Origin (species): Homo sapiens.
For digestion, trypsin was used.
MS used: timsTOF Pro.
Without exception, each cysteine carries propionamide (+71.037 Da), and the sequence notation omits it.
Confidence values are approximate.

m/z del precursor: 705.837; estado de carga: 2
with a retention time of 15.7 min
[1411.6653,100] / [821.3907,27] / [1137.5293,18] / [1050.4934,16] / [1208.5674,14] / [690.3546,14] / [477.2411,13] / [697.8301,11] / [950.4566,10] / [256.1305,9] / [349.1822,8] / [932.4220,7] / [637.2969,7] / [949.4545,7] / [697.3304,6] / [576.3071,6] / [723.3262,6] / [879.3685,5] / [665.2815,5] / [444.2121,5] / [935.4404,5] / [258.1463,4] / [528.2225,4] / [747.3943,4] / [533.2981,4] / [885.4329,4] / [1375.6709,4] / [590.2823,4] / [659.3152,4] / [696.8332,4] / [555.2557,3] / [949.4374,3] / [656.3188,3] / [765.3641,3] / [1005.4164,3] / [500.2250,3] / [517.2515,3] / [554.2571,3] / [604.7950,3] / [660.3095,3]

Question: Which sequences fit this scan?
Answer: TTASTQMNVQSSR
Confidence: confident

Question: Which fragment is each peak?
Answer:
y7 821.3907
y10 1137.5293
y9 1050.4934
y11 1208.5674
y6 690.3546
y4 477.2411
b3-18 256.1305
y3 349.1822
y8-17 932.4220
y8 949.4545
precursor-17^2 697.3304
y5 576.3071
b5-18 444.2121
b6 590.2823
precursor-18^2 696.8332
y11^2 604.7950

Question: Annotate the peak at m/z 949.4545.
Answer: m/z 949.4545 is y8: the last 8 residues (QMNVQSSR), charge 1+.